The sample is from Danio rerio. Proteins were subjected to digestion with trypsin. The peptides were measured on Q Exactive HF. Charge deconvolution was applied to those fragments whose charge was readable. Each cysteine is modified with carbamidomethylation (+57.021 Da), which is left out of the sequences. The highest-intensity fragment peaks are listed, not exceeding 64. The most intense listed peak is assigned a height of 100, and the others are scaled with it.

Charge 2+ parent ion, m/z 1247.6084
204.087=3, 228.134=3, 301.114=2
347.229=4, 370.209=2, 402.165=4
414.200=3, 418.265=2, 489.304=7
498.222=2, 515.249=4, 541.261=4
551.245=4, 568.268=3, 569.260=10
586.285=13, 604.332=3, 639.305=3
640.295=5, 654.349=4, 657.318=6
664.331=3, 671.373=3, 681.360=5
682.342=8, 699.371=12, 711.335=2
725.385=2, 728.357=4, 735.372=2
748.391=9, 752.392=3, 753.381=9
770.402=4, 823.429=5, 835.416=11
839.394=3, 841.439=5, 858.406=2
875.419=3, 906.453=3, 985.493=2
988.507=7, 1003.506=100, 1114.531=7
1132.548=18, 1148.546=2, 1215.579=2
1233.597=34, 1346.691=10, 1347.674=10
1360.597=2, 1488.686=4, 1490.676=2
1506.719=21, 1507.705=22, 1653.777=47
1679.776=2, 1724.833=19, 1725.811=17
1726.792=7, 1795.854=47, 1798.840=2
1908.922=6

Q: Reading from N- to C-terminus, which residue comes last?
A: Lysine, symbol K.

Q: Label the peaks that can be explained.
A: 1003.506 [y11], 1795.854 [y18], 1653.777 [y16], 1233.597 [y13], 1506.719 [y15], 1724.833 [y17], 1132.548 [y12], 586.285 [b6], 699.371 [b7], 835.416 [y9], 1346.691 [y14], 569.260 [b6-NH3], 753.381 [b8-NH3], 748.391 [y8], 682.342 [b7-NH3], 489.304 [y5], 1114.531 [y12-H2O], 988.507 [b10], 1908.922 [y19], 841.439 [b9], 681.360 [b7-H2O], 823.429 [b9-H2O], 402.165 [internal TGEN], 347.229 [y3], 770.402 [b8], 1488.686 [y15-H2O], 568.268 [b6-H2O], 228.134 [internal NI], 604.332 [y6], 906.453 [y10], 671.373 [a7], 752.392 [b8-H2O], 414.200 [internal GENI], 1148.546 [b11], 418.265 [y4], 301.114 [internal GEN], 1215.579 [y13-H2O], 370.209 [internal NIAA], 985.493 [y11-H2O]

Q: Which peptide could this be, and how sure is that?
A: LATGENIAAFCLTEPASGSDAASIK [confident, 99%]

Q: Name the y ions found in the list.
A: y3, y4, y5, y6, y8, y9, y10, y11, y12, y13, y14, y15, y16, y17, y18 and y19.

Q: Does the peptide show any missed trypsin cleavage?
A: No.

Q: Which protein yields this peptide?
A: Very long-chain specific acyl-CoA dehydrogenase, mitochondrial (acadvl, A0AB32TU96), residues 210 to 234.

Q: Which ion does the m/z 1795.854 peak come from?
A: That's y18 at m/z 1795.854, in other words the last 18 residues (AAFCLTEPASGSDAASIK), charge 1+.